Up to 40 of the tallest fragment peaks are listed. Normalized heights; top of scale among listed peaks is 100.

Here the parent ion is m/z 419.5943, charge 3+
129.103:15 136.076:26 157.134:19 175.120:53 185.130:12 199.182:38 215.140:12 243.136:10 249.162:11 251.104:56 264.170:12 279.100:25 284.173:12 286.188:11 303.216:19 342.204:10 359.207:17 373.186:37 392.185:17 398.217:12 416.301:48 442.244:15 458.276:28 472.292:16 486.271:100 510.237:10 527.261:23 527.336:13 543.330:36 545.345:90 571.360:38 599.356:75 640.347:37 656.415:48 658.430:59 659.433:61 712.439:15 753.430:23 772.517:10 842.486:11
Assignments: 175.120: y1, 416.301: y3, 658.430: y5, 472.292: y7++, 599.356: b5, 571.360: a5, 486.271: int SLER, 527.336: int REIK
Likeliest peptide: ISLEREIKIR
Reliability: 80%
Runners-up: ISLERIEKIR, probability 10%
Two adjacent residues could be the other way round.
Likely co-fragmented peptide: IIDYLIENHK (3+), giving 284.173: y2, 342.204: b3, 398.217: y3, 527.261: y4, 640.347: y5, 753.430: y6

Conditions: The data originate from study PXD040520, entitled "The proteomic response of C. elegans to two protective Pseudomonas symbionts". Taxonomy: Caenorhabditis elegans. Digestion of the proteins employed trypsin. Precursors were fragmented using HCD; instrument: Orbitrap Fusion Lumos.